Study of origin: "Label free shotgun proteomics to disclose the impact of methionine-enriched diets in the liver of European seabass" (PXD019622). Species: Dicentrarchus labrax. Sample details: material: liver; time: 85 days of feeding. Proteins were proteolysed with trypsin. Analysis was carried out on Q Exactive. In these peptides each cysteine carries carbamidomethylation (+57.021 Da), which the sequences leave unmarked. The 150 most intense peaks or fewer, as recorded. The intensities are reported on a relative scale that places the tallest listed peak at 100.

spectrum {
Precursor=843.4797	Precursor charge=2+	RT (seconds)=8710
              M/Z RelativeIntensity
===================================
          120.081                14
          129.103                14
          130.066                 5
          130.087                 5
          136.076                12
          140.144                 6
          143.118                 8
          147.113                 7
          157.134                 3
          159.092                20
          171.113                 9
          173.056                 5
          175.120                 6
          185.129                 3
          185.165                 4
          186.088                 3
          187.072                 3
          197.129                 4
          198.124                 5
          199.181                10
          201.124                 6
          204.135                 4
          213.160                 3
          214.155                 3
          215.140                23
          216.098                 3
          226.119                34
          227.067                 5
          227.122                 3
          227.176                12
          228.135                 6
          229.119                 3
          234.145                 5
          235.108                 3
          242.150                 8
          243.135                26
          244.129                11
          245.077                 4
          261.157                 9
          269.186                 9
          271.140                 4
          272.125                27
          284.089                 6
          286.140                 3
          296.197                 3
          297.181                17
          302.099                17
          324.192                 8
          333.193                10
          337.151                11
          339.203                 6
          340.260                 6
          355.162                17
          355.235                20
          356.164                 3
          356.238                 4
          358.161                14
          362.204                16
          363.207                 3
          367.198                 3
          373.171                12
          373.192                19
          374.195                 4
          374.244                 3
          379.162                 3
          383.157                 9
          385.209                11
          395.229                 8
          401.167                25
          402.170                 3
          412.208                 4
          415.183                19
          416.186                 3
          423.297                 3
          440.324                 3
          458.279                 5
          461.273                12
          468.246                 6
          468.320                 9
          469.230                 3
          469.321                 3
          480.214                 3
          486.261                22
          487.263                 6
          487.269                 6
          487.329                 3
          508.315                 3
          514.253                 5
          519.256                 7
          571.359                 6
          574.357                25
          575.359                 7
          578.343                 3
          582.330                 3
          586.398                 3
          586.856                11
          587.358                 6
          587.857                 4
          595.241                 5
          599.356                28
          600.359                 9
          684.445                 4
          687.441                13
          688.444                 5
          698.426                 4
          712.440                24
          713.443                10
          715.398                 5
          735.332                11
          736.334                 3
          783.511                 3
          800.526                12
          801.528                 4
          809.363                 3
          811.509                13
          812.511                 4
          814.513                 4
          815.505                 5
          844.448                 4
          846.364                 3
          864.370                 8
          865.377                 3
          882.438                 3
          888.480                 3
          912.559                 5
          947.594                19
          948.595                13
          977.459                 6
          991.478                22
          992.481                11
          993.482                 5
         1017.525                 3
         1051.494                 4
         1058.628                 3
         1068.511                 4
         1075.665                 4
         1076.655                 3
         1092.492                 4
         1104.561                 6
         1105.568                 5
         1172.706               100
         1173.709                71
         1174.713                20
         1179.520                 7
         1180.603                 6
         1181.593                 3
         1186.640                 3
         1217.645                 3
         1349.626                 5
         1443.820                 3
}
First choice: IEDGVPQFLILVTGGK
Posterior probability: 99%
Molecular formula: C78H128N18O23; Monoisotopic mass: 1684.9400 Da; Error: +2.9 ppm; Cleavages seen: 13 of 15; Precursor neutral mass: 1684.945 Da; Residues whose order the peaks leave open: I1-E2, P6-Q7
Peak identities:
y11: 1172.706
y11 isotope: 1173.709
PQFLI internal: 599.356
DGV internal: 272.125
b2: 243.135
y6: 574.357
EDGV internal: 401.167
PQFLIL internal: 712.440
a2: 215.140
y11 2nd isotope: 1174.713
y9: 947.594
b4: 415.183
EDG internal: 302.099
y4: 362.204
y1-H2O: 129.103
b3: 358.161
imm F: 120.081
y9 isotope: 948.595
y7: 687.441
y5: 461.273
y8: 800.526
y11^2+: 586.856
y3-NH3: 244.129
PQFLIL internal isotope: 713.443
y3: 261.157
PQFLI internal isotope: 600.359
y6 isotope: 575.359
y1: 147.113
y11^2+ isotope: 587.358
LIL internal: 340.260
EDG-H2O internal: 284.089
y7 isotope: 688.444
b5: 514.253
y1-NH3: 130.087
y11^2+ 2nd isotope: 587.857
y8 isotope: 801.528
y2: 204.135
EDGV internal isotope: 402.170
y10-NH3: 1058.628
FLI internal: 374.244
TGG internal: 216.098
y4 isotope: 363.207
y11-NH3^2+: 578.343
FLIL internal: 487.329
b4 isotope: 416.186
y14: 1443.820